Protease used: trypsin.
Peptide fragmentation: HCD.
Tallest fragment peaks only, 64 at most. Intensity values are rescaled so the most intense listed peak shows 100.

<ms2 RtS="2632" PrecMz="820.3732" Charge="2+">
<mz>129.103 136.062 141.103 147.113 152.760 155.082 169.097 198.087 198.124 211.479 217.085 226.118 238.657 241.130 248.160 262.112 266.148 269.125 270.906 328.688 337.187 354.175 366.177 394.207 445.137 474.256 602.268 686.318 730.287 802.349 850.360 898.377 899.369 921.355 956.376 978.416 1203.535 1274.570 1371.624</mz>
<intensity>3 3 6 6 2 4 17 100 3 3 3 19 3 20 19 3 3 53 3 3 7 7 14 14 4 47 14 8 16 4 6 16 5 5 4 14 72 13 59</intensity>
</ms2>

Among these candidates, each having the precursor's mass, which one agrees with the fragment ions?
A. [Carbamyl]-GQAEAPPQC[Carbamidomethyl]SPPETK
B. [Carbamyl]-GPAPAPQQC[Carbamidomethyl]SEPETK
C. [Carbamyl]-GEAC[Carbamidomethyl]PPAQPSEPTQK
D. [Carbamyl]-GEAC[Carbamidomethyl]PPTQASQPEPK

Answer: B ([Carbamyl]-GPAPAPQQC[Carbamidomethyl]SEPETK).

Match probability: 99%
Explained peaks: y1-H2O (129.103), int PA-CO (141.103), y1 (147.113), int PA (169.097), b2 (198.087), int PQ-CO (198.124), int PQ (226.118), a3 (241.130), y2 (248.160), int PAP (266.148), b3 (269.125), int PAPA (337.187), int PQQ (354.175), b4 (366.177), int PAPQ (394.207), y4 (474.256), y10++ (602.268), y12++ (686.318), int PQQC[Carbamidomethyl]SE (730.287), y7 (850.360), y8 (978.416), y10 (1203.535), y11 (1274.570), y12 (1371.624)